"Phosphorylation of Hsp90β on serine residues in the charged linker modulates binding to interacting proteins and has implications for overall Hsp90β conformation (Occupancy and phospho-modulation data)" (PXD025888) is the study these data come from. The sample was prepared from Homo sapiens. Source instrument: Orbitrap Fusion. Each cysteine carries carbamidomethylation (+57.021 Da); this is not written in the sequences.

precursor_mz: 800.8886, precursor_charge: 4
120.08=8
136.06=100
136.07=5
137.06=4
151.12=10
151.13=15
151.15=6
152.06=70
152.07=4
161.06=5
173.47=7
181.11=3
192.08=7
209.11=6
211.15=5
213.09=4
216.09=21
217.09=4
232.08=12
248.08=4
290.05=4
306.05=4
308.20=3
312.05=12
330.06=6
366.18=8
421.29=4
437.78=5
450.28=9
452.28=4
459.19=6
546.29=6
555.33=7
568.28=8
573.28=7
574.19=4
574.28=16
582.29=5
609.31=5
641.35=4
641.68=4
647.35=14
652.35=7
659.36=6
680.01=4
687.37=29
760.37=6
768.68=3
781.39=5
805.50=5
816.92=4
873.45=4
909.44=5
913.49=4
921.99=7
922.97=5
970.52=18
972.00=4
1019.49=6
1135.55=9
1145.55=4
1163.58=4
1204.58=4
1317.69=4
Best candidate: AHLDHIPDYTPPLLTTIS(+79.97)PEQESDER(+10.01)K(+8.01) (95%)
Calculated mass: 3199.5194 Da
Precursor error: +1.9 ppm
Intensity explained: 33%
Backbone bonds with an ion: 9 of 26
Protein match: CLK4-associating serine/arginine rich protein (CLASRP, Q8N2M8)
Observed mass: 3199.525 Da
Order taken from the database: A1-H2, L3-H5, P7-T10, P11-S18, P19-E20, S23-D24, E25-K27
Peak labels:
450.28: y3
652.35: y5
781.39: y6
909.44: y7
1135.55: y9
568.28: y9²⁺
1019.49: y17²⁺
680.01: y17³⁺
209.11: b2
574.28: b5
687.37: b6
1163.58: b10
582.29: b10²⁺
1204.58: y10-H3PO4
760.37: y13-H3PO4²⁺
816.92: y14-H3PO4²⁺
873.45: y15-H3PO4²⁺
921.99: y16-H3PO4²⁺
970.52: y17-H3PO4²⁺
1145.55: b10-H2O
573.28: b10-H2O²⁺
181.11: a2
546.29: a5
308.20: internal PPL
366.18: internal HLD
421.29: internal PPLL
136.07: immonium Y